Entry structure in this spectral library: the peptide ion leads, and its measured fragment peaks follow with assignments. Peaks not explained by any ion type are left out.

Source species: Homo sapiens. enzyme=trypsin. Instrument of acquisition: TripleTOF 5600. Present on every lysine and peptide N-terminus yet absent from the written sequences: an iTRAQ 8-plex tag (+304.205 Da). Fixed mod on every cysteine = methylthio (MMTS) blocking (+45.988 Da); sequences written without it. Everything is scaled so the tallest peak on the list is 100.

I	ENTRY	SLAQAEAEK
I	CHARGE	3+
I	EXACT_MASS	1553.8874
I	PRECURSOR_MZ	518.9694
	101.072   12 "imm. Q"
	102.057   15 "imm. E"
	305.213   31 "tag ion"
	392.243   61 "b1"
	451.317   78 "y1"
	487.319   31 "b2-H2O"
	505.329   100 "b2"
	562.354   12 "y2-H2O"
	576.366   59 "b3"
	580.363   24 "y2"
	651.398   58 "y3"
	704.425   49 "b4"
	775.458   14 "b5"
	780.441   6 "y4"
	904.505   7 "b6"
//
Reliability: 99%

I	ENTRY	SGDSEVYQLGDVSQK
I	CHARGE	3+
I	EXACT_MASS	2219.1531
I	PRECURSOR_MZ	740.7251
	302.136   6 "int DVS"
	392.240   7 "b1"
	451.321   46 "y1"
	562.359   10 "y2-NH3"
	564.288   19 "b3"
	579.367   17 "y2"
	633.311   8 "b4-H2O"
	666.413   68 "y3"
	752.369   8 "a5"
	765.479   10 "y4"
	780.372   79 "b5"
	879.432   100 "b6"
	937.510   37 "y6"
	1042.505   27 "b7"
	1050.597   12 "y7"
	1170.579   14 "b8"
//
Reliability: 99%

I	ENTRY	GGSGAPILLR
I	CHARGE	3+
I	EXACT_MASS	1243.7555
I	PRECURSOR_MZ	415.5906
	175.121   100 "y1"
	271.176   28 "y2-NH3"
	401.293   57 "y3"
	419.252   56 "b2"
	433.264   24 "y9-H2O++"
	506.288   29 "b3"
	514.374   49 "y4"
	563.307   63 "b4"
	611.418   70 "y5"
//
Reliability: 99%

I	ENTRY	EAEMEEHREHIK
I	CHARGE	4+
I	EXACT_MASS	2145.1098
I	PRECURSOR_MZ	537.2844
	102.055   36 "imm. E"
	104.054   24 "imm. M"
	110.071   100 "imm. H"
	406.257   16 "a1"
	434.253   98 "b1"
	451.320   93 "y1"
	477.297   15 "a2"
	505.289   68 "b2"
	564.400   15 "y2"
	606.332   12 "a3"
	634.331   75 "b3"
	765.376   20 "b4"
//
Reliability: 99%

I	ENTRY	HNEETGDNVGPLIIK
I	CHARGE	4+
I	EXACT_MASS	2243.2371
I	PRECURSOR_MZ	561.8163
	110.072   8 "imm. H"
	127.088   12 "int GP-CO"
	155.082   20 "int GP"
	183.150   32 "int PL-CO"
	211.144   17 "int PL"
	221.638   5 "b1++"
	230.077   4 "int DN"
	305.211   9 "tag ion"
	324.228   5 "int PLI"
	388.146   3 "int TGDN"
	414.276   10 "a1"
	442.271   25 "b1"
	451.316   100 "y1"
	458.224   7 "b5++"
	486.739   5 "b6++"
	528.318   3 "a2"
	535.248   3 "b7-H2O++"
	556.319   15 "b2"
	564.399   80 "y2"
	592.763   3 "b8-NH3++"
	650.812   8 "b9++"
	670.305   4 "b10-H2O++"
	670.812   6 "b10-NH3++"
	677.485   22 "y3"
	685.361   6 "b3"
	790.566   6 "y4"
	814.405   8 "b4"
	887.613   4 "y5"
	897.437   5 "b5-H2O"
	915.455   4 "b5"
	1087.499   18 "b7"
	1183.531   8 "b8-H2O"
	1201.542   42 "b8"
	1357.623   16 "b10"
//
Reliability: 99%

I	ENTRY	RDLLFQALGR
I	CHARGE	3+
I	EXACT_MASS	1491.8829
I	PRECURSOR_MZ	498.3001
	112.086   33 "imm. R-NH3"
	158.091   47 "y1-NH3"
	175.118   43 "y1"
	305.210   27 "tag ion"
	345.216   28 "b3++"
	401.757   28 "b4++"
	416.260   78 "y4"
	475.285   24 "b5++"
	527.299   30 "y5-NH3"
	544.323   46 "y5"
	559.318   90 "b2-NH3"
	574.837   19 "b7++"
	672.407   20 "b3-NH3"
	691.385   62 "y6"
	802.508   47 "b4"
	804.479   14 "y7"
	917.554   9 "y8"
	932.540   10 "b5-NH3"
	949.573   14 "b5"
	1015.557   9 "y9-NH3"
	1032.587   9 "y9"
	1492.880   100 "precursor"
//
Reliability: 99%